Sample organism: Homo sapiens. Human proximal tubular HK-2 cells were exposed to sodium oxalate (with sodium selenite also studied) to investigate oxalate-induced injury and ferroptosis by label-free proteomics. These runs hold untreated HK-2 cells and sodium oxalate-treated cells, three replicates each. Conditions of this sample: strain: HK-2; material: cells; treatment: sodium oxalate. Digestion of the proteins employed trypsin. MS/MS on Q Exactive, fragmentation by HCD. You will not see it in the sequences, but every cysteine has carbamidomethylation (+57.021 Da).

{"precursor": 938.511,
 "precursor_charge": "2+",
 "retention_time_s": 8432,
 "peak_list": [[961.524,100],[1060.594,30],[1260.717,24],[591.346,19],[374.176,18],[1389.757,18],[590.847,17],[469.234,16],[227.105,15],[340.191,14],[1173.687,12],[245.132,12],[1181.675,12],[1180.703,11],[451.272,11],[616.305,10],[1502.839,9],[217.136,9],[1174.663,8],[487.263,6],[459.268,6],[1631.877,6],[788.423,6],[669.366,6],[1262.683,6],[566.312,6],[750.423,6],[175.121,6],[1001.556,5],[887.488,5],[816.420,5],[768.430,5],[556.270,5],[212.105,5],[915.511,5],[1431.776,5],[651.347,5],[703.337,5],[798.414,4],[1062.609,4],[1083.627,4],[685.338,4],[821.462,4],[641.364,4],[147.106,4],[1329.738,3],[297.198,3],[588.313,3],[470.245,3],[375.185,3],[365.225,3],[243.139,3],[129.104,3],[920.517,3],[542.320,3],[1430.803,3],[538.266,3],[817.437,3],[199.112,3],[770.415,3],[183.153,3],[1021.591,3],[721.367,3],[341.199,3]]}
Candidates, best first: {"FPELESLVPNALDYIR": "99%"}
Matched intensity: 66%
Backbone bonds with an ion: 10 of 15
Observed mass: 1875.007 Da
Ions assigned: 175.121 = y1+, 451.272 = y3+, 750.423 = y6+, 961.524 = y8+, 1060.594 = y9+, 1173.687 = y10+, 1260.717 = y11+, 1389.757 = y12+, 1502.839 = y13+, 1631.877 = y14+, 245.132 = b2+, 374.176 = b3+, 487.263 = b4+, 616.305 = b5+, 703.337 = b6+, 816.420 = b7+, 798.414 = b7-H2O+, 217.136 = a2+, 459.268 = a4+, 588.313 = a5+, 788.423 = a7+, 199.112 = int(PE-CO), 212.105 = int(PN), 227.105 = int(PE), 340.191 = int(PEL), 469.234 = int(PELE), 556.270 = int(PELES)